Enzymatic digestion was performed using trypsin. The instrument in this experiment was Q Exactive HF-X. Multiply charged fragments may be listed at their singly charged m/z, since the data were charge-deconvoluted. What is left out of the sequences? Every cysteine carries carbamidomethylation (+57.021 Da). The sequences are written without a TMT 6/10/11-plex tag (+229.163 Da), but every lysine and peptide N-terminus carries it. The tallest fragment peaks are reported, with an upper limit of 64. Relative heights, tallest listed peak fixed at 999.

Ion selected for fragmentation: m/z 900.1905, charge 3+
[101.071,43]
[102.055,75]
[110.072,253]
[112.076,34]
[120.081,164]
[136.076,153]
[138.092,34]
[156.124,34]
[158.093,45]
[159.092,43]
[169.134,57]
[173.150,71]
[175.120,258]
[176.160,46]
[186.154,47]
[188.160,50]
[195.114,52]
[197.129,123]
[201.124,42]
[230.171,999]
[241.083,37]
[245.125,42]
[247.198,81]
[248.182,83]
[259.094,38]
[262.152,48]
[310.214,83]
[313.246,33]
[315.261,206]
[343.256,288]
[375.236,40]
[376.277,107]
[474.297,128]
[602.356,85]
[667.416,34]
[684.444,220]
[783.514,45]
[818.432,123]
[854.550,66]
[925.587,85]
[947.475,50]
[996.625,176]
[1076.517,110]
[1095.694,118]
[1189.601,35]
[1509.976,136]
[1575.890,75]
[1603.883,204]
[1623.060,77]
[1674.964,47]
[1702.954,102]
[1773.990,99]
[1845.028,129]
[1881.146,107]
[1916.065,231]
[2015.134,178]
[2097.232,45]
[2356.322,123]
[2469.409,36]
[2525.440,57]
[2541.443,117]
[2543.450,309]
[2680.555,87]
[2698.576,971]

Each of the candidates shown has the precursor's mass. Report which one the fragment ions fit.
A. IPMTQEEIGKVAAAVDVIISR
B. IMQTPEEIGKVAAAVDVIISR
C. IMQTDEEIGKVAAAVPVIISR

C, IMQTDEEIGKVAAAVPVIISR. Matched b and y ions per candidate: 5 for A, 8 for B and 27 for C.

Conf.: secure
Assignments: 230.171 is intact tag, 2698.576 is precursor, 343.256 is b1, 175.120 is y1, 1916.065 is b14, 684.444 is y6, 315.261 is a1, 1603.883 is b10, 2015.134 is b15, 996.625 is y10, 1509.976 is y13, 1845.028 is b13, 474.297 is b2, 2356.322 is y20, 818.432 is b5, 197.129 is internal VP, 1095.694 is y11, 1076.517 is b7, 1881.146 is y16, 1702.954 is b11, 1773.990 is b12, 925.587 is y9, 602.356 is b3, 310.214 is internal PVI, 1623.060 is y14, 1575.890 is a10, 102.055 is Imm-E, 854.550 is y8, 169.134 is internal VP-CO, 947.475 is b6, 262.152 is y2, 1674.964 is a11, 158.093 is y1-NH3, 783.514 is y7, 2097.232 is y18, 101.071 is Imm-Q, 201.124 is internal IS, 245.125 is y2-NH3, 375.236 is y3, 259.094 is internal EE, 241.083 is internal EE-H2O, 1189.601 is b8, 667.416 is y6-NH3